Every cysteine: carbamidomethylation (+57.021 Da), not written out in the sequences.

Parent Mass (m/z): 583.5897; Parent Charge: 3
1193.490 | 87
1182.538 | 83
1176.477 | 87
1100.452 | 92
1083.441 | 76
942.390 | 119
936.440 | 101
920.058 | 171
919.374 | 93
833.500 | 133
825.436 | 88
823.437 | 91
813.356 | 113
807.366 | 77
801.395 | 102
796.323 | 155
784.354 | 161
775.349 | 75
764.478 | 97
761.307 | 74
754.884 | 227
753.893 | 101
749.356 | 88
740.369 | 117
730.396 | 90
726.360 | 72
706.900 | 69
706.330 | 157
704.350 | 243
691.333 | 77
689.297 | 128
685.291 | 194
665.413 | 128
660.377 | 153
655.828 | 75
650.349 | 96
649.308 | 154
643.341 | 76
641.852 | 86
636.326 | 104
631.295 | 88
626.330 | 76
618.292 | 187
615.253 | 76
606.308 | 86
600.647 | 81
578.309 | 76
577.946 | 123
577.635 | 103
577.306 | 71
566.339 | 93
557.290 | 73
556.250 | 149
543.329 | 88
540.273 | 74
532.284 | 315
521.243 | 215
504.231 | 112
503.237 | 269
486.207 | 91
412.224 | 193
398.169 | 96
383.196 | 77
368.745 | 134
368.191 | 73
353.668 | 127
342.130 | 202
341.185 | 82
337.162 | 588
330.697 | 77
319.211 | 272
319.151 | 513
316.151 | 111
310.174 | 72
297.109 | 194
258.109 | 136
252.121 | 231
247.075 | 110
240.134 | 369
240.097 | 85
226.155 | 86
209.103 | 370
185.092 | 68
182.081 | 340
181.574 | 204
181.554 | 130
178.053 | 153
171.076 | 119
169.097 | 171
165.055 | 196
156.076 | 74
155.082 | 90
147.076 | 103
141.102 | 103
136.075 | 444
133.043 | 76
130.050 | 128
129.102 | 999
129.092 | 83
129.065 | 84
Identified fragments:
182.081	y1 +Y
297.109	y2 +D
556.250	y4 +KM
685.291	y5 +E
813.356	y6 +Q
942.390	y7 +E
1100.452	y9 +GT
209.103	b2 +HA
337.162	b3 +Q
521.243	b5 +PS
649.308	b6 +Q
706.330	b7 +G
353.668	b7 2+
807.366	b8 +T
784.354	b14 2+
796.323	y6-NH3
398.169	y6-H2O 2+
1083.441	y9-NH3
319.151	b3-H2O
503.237	b5-H2O
252.121	b5-H2O 2+
631.295	b6-H2O
316.151	b6-H2O 2+
689.297	b7-NH3
919.374	b9-NH3
1176.477	b11-NH3
775.349	b14-H2O 2+
136.075	Y immonium
Top candidate: HAQPSQGTEQEKMDY
Reliability: 99%
PTMs: none | Share of listed intensity explained: 37% | Backbone bonds with an ion: 11 of 14 | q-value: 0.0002 | Protein: Rap guanine nucleotide exchange factor 4 (RAPGEF4, Q8WZA2) | Observed mass: 1747.747 Da | Stretches of unproven order: H1-A2, P4-S5, K12-M13

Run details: The sample originates from Homo sapiens. Proteolysis: chymotrypsin. How were the spectra acquired? On Orbitrap Eclipse, using HCD.